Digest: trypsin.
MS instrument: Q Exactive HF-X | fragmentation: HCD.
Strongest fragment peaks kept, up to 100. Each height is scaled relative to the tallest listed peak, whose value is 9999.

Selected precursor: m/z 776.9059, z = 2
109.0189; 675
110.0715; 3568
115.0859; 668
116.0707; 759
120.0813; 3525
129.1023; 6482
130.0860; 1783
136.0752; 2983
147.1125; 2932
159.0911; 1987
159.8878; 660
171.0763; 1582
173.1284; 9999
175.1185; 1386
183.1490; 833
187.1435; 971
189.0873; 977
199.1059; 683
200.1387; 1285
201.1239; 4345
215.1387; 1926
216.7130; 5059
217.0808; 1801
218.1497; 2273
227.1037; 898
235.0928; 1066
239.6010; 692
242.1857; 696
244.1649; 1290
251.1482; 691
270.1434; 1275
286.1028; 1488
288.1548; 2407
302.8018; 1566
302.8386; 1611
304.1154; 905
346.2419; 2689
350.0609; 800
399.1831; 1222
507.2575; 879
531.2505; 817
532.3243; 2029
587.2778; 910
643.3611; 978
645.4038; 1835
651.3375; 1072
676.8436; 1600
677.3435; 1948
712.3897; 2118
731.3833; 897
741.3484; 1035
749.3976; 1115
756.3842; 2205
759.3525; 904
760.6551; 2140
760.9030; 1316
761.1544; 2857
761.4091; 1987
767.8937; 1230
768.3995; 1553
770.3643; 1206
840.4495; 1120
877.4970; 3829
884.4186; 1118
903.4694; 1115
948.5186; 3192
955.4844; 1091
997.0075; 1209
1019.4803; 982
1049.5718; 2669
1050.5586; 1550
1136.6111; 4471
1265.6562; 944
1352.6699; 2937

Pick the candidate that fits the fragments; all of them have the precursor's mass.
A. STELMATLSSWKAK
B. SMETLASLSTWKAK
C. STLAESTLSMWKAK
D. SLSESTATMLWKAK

SLSESTATMLWKAK, option D. For the b and y ions, the match counts are 5 for A, 4 for B, 5 for C and 14 for D.

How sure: 99%
Peak identities: 147.1125 = y1, 218.1497 = y2, 346.2419 = y3, 532.3243 = y4, 645.4038 = y5, 877.4970 = y7, 948.5186 = y8, 1049.5718 = y9, 1136.6111 = y10, 1265.6562 = y11, 1352.6699 = y12, 676.8436 = y12^2+, 201.1239 = b2, 288.1548 = b3, 129.1023 = y1-18, 130.0860 = y1-17, 200.1387 = y2-18, 270.1434 = b3-18, 399.1831 = b4-18, 587.2778 = b6-18, 759.3525 = b8-18, 173.1284 = a2, 767.8937 = precursor-18^2+, 768.3995 = precursor-17^2+, 171.0763 = int ST-18, 189.0873 = int ST, 217.0808 = int SE, 286.1028 = int SES-18, 304.1154 = int SES, 159.0911 = W immonium, 677.3435 = y12^2+ 13C